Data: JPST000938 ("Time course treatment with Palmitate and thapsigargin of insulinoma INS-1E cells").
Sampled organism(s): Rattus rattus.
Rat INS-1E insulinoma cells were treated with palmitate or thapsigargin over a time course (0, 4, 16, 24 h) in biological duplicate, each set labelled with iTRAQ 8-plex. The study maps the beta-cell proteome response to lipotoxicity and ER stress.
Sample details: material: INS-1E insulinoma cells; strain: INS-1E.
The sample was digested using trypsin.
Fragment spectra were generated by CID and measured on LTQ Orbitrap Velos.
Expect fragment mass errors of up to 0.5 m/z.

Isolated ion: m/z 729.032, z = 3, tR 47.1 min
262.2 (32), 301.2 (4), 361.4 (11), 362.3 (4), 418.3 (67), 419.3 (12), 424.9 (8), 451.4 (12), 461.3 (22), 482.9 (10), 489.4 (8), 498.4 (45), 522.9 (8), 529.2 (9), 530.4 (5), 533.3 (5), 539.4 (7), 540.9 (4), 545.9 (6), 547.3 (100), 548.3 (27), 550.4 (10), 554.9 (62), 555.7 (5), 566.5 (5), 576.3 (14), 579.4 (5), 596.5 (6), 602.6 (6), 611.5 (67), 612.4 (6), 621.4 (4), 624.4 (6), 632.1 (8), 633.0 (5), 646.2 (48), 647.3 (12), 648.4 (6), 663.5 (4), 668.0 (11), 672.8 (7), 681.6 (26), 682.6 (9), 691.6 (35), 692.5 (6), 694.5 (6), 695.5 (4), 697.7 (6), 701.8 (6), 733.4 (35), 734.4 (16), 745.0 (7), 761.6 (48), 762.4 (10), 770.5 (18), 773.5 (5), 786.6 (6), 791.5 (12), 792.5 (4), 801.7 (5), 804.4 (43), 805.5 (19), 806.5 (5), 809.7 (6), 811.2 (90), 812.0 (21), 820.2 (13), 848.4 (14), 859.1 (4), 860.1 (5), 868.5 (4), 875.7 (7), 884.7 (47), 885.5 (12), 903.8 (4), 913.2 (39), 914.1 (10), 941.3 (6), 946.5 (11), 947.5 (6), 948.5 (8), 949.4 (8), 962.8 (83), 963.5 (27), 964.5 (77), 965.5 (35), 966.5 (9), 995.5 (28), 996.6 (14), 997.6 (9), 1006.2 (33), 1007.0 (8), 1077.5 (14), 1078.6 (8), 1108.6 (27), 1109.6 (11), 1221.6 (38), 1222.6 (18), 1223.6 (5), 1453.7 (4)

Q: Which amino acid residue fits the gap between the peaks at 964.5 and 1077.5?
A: A gap of 113.0 fits leucine or isoleucine (L/I), residue mass 113.1.

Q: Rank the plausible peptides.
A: [+304.2054]-GVDSQGM[+15.9949]LLC[+57.0215]ASVEGVSR
Probability: 99%
Could also be: nothing close

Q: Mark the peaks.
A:
y5	547.3
b13-H2O²⁺	811.2
b16²⁺	962.8
y9	964.5
b9²⁺	611.5
y4	418.3
b8²⁺	554.9
y6	646.2
y14²⁺ or b12-H2O²⁺	761.6
b14²⁺	884.7
b7²⁺	498.4
y8	804.4
b15²⁺	913.2
b9	1221.6
y7	733.4
b10²⁺	691.6
y9 M+1	965.5
b17²⁺	1006.2
y2	262.2
b7	995.5
y5 M+1	548.3
b8	1108.6
b2	461.3
b9 M+1	1222.6
b12²⁺	770.5
y7 M+1	734.4
y10	1077.5
b7 M+1	996.6
b6	848.4
b3	576.3
b13²⁺	820.2
y4 M+1	419.3
y6 M+1	647.3
b5	791.5
b8 M+1	1109.6
y9²⁺	482.9
y5-H2O	529.2
y10 M+1	1078.6
y10²⁺	539.4
b5-H2O	773.5
b5 M+1	792.5
b4	663.5

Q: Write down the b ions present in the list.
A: b2, b3, b4, b5, b6, b7, b8, b9, b10, b12, b13, b14, b15, b16 and b17.